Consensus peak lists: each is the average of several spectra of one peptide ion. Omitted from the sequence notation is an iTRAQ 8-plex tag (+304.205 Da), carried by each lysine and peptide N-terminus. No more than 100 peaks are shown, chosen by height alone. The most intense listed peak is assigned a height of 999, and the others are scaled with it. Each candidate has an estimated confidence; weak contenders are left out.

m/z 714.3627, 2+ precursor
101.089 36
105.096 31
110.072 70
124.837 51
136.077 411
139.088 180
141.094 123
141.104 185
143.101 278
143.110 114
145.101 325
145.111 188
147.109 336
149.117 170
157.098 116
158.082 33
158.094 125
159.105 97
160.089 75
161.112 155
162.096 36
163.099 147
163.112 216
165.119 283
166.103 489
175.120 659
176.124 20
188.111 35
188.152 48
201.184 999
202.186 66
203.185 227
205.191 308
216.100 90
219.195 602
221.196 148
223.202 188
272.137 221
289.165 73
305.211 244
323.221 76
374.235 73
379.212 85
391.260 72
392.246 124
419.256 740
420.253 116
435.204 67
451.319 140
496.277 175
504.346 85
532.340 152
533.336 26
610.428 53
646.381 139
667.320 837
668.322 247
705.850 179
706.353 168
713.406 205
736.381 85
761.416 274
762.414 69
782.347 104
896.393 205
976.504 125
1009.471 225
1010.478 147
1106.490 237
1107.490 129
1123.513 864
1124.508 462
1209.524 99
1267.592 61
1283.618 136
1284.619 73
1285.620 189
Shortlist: {"NLNDTNYNR": 0.99}
Formula: C52[13C]7H94N19[15N]O21 | From protein: Putative acyl-CoA thioester hydrolase YbhC (ybhC, P46130) | Protein positions: 400-408
Explained peaks: 175.120 [y1]; 289.165 [y2]; 667.320 [y5]; 782.347 [y6]; 896.393 [y7]; 1009.471 [y8]; 419.256 [b1]; 532.340 [b2]; 646.381 [b3]; 761.416 [b4]; 976.504 [b6]; 158.094 [y1-NH3]; 272.137 [y2-NH3]; 435.204 [y3-NH3]; 391.260 [a1]; 504.346 [a2]; 705.850 [p-NH3++]; 136.077 [imm. Y]; 305.211 [cleaved tag]; 176.124 [y1 isotope]; 420.253 [b1 isotope]; 533.336 [b2 isotope]; 668.322 [y5 isotope]; 706.353 [p-NH3++ isotope]; 762.414 [b4 isotope]; 1010.478 [y8 isotope]

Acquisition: Species of origin: Escherichia coli. Which fragmentation method? HCD.